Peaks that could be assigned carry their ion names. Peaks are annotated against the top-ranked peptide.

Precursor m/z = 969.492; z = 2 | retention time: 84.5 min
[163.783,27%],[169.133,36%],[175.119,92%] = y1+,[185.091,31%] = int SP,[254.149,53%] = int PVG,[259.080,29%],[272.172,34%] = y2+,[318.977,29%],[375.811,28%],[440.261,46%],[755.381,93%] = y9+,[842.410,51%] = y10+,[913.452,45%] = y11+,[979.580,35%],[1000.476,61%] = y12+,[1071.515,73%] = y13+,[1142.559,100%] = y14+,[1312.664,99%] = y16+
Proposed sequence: ASSPSPVGLAASASPGGGSAGPR - probable, 90%
Elemental formula: C80H132N26O30; Theoretical neutral mass: 1936.9603 Da; Explained intensity: 76%; Species: Chlamydomonas reinhardtii; Observed mass: 1936.969 Da; Stretches of unproven order: A1-V7, G8-L9, P15-G21

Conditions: Material from Chlamydomonas reinhardtii was analysed. Sample details: strain: M32; genotype: wild type; material: isolated cilia. Digested with trypsin. MS/MS on Q Exactive HF, fragmentation by HCD.